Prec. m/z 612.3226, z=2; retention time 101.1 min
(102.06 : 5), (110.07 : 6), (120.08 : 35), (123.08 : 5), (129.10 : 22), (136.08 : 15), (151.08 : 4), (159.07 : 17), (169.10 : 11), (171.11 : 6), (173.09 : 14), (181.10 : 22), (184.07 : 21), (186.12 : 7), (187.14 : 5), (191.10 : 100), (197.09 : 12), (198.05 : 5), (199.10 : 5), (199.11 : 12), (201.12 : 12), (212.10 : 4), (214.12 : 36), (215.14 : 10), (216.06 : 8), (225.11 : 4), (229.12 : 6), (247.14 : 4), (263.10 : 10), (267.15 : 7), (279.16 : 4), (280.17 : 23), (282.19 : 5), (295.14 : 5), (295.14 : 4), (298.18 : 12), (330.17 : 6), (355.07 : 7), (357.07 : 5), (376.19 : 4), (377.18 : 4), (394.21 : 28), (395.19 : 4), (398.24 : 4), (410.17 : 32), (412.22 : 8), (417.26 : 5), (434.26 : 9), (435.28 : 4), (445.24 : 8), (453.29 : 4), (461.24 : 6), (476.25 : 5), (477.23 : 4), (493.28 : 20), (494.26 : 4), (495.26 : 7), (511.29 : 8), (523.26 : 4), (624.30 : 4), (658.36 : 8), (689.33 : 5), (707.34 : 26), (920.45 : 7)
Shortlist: {"VNPTVFFDITA": "99%"}
Elemental formula: C58H86N12O17; Theoretical neutral mass: 1222.6234 Da; Mass error: +5.9 ppm; Matched intensity: 72%; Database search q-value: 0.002; Protein's organism: Mus musculus; Precursor neutral mass: 1222.631 Da; Order not shown by the fragments: V1-N2, P3-T4, F7-D8, T10-A11
Labelled peaks:
191.10	y2
214.12	b2
412.22	b4
511.29	b5
658.36	b6
920.45	b8
173.09	y2-H2O
197.09	b2-NH3
394.21	b4-H2O
395.19	b4-NH3
493.28	b5-H2O
494.26	b5-NH3
186.12	a2
171.11	internal PT-CO
181.10	internal PT-H2O
187.14	internal IT-CO
199.11	internal PT
201.12	internal TV
212.10	internal NP
215.14	internal IT
229.12	internal DI
247.14	internal VF
263.10	internal FD
267.15	internal FF-CO
280.17	internal PTV-H2O
295.14	internal FF
298.18	internal PTV
330.17	internal DIT
376.19	internal FDI
410.17	internal FFD
445.24	internal PTVF
477.23	internal FDIT
495.26	internal TVFF
523.26	internal FFDI
707.34	internal PTVFFD
120.08	imm F

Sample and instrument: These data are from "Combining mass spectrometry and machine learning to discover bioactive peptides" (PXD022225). The sample analysed here came from Mus musculus. Sample details: material: brain; strain: C57BL/KS; genotype: Lepr db/+; health: lean control; time: age 15 weeks. Undigested sample; no protease applied. Fragmentation technique: HCD.